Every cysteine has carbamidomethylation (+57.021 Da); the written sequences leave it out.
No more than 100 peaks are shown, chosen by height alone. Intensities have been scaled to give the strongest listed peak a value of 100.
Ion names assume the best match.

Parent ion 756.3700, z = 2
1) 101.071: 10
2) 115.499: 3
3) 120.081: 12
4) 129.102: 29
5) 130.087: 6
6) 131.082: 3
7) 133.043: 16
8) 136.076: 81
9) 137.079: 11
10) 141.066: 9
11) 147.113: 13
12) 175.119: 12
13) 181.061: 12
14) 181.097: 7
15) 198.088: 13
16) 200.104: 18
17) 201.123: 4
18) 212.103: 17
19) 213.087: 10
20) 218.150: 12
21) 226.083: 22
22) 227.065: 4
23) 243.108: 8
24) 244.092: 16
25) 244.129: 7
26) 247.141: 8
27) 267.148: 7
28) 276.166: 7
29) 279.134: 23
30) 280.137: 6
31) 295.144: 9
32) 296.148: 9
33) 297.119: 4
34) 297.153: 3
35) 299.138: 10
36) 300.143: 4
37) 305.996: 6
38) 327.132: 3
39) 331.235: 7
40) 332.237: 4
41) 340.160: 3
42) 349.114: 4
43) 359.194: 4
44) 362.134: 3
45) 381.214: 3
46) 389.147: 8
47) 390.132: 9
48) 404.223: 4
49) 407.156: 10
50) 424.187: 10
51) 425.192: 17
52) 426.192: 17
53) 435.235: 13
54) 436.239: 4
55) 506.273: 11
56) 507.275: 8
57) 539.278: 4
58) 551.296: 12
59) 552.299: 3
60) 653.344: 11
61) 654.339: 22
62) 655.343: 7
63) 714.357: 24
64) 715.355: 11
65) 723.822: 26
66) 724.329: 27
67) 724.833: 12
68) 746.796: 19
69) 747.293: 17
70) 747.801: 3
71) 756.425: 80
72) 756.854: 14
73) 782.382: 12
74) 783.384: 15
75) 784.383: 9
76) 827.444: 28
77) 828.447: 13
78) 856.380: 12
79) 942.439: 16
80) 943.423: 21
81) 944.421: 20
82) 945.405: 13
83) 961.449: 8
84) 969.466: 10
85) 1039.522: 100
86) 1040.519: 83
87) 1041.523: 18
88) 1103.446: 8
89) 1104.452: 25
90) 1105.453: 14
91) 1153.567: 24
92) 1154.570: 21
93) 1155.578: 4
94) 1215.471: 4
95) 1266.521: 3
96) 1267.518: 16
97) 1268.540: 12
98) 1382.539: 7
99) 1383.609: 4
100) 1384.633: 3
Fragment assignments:
m/z 129.10: y1-H2O
m/z 130.09: y1-NH3
m/z 136.08: immonium Y
m/z 137.08: immonium Y iso1
m/z 147.11: y1
m/z 201.12: y2-NH3
m/z 218.15: y2
m/z 244.13: b2
m/z 381.21: y3
m/z 856.38: y7
m/z 969.47: y8
Putative IDs:
1. KDEVAISDWSYAK, 90%
Modified residues: none | Formula: C68H102N16O23 | Error: -3.3 ppm | Bond coverage: 6 of 12 | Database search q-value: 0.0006 | Organism: Clostridioides difficile | Residues the ladder does not order: K1-D2, E3-A5, S7-S10
Another precursor seems to contribute: GTAQNPDIYFQTR (2+), giving y1 175.12, y2 276.17, y3 404.22, y4 551.30, y5 714.36, y6 827.44, y8 1039.52, y9 1153.57

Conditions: The biological source of the sample is Clostridioides difficile 630. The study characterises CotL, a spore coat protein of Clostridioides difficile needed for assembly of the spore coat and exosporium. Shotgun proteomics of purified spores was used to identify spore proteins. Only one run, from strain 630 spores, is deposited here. Sample conditions: strain: 630; material: spores; extract: total spore proteins, urea 8 M. Digested with trypsin. Acquired on Q Exactive HF with HCD.